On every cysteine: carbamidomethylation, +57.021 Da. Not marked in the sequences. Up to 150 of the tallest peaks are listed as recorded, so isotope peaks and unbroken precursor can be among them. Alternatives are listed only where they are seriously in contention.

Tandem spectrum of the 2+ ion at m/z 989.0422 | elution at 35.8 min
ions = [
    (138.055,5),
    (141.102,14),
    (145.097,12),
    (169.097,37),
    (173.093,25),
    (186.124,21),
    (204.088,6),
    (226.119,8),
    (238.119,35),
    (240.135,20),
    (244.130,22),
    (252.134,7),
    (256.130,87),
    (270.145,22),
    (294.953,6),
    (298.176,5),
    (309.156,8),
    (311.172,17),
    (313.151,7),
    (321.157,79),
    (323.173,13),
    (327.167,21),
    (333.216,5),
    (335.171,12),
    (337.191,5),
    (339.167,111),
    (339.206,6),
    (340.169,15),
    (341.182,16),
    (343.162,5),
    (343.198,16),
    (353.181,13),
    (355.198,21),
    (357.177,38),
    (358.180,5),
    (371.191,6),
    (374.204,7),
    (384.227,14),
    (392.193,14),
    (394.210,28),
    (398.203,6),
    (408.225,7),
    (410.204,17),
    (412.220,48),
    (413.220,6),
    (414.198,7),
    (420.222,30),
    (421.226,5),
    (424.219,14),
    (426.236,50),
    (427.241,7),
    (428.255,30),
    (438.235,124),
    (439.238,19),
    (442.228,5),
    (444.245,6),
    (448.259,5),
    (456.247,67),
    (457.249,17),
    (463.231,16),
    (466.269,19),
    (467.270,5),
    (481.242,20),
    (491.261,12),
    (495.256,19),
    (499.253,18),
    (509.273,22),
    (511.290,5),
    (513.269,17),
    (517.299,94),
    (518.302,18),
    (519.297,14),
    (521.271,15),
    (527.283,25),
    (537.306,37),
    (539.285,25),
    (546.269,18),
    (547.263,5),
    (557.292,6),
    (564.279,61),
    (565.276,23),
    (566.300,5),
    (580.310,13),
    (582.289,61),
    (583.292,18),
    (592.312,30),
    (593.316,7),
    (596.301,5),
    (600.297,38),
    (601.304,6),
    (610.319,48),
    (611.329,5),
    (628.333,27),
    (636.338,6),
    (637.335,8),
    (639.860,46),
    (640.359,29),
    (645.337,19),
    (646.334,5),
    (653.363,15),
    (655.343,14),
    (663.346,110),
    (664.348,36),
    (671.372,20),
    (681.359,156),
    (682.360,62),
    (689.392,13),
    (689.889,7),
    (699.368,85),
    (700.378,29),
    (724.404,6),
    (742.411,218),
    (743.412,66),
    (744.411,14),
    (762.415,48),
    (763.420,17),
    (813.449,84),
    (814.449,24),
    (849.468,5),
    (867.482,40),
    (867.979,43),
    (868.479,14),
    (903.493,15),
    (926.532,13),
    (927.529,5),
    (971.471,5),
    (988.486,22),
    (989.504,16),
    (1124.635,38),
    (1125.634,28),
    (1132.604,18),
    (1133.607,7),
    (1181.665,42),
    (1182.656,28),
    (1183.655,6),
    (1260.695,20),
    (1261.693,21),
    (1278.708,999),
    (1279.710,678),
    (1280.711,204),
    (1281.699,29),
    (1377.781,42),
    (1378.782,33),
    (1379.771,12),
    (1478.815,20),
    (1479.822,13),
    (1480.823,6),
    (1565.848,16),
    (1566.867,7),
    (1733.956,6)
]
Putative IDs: {"TAAPASTVPGPTLAPQPSSVK": "99%"}
Mods: none; Elemental formula: C87H145N23O29; Error: +6.1 ppm; Backbone bonds with an ion: 14 of 20; From protein: Lysosome-associated membrane glycoprotein 3 (LAMP3, Q9UQV4); Protein positions: 204-224; Observed mass: 1976.070 Da
Annotation: 141.102 -> int(AP-CO), 145.097 -> a2, 169.097 -> int(AP), 173.093 -> b2, 226.119 -> b3-H2O, 238.119 -> int(PAS-H2O), 240.135 -> int(AAP), 244.130 -> b3, 252.134 -> int(PGP), 256.130 -> int(PAS), 298.176 -> int(TVP), 311.172 -> int(AAPA), 313.151 -> int(QPS), 323.173 -> b4-H2O, 327.167 -> int(APAS), 333.216 -> y3, 341.182 -> b4, 353.181 -> int(PGPT), 355.198 -> int(TVPG), 357.177 -> int(PAST), 358.180 -> int(PAST) isotope, 371.191 -> int(PSSV), 384.227 -> a5, 394.210 -> b5-H2O, 410.204 -> int(PQPS), 412.220 -> b5, 413.220 -> b5 isotope, 456.247 -> int(PASTV), 457.249 -> int(PASTV) isotope, 466.269 -> int(PGPTL), 467.270 -> int(PGPTL) isotope, 481.242 -> b6-H2O, 499.253 -> b6, 517.299 -> y5, 518.302 -> y5 isotope, 537.306 -> int(PGPTLA), 582.289 -> b7-H2O, 583.292 -> b7-H2O isotope, 596.301 -> int(PQPSSV), 600.297 -> b7, 601.304 -> b7 isotope, 628.333 -> y6-NH3, 639.860 -> y13++, 640.359 -> y13++ isotope, 671.372 -> a8, 681.359 -> b8-H2O, 682.360 -> b8-H2O isotope, 689.392 -> y14++, 689.889 -> y14++ isotope, 699.368 -> b8, 724.404 -> y7-H2O, 742.411 -> y7, 743.412 -> y7 isotope, 744.411 -> y7 2nd isotope, 813.449 -> y8, 814.449 -> y8 isotope, 867.482 -> y18++, 867.979 -> y18++ isotope, 868.479 -> y18++ 2nd isotope, 926.532 -> y9, 927.529 -> y9 isotope, 1124.635 -> y11, 1125.634 -> y11 isotope, 1181.665 -> y12, 1260.695 -> y13-H2O, 1261.693 -> y13-NH3, 1278.708 -> y13, 1279.710 -> y13 isotope, 1280.711 -> y13 2nd isotope, 1377.781 -> y14, 1378.782 -> y14 isotope, 1478.815 -> y15, 1479.822 -> y15 isotope, 1480.823 -> y15 2nd isotope, 1565.848 -> y16, 1733.956 -> y18

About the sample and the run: Organism of origin: Homo sapiens. Digestion protease: trypsin. Fragmented using HCD.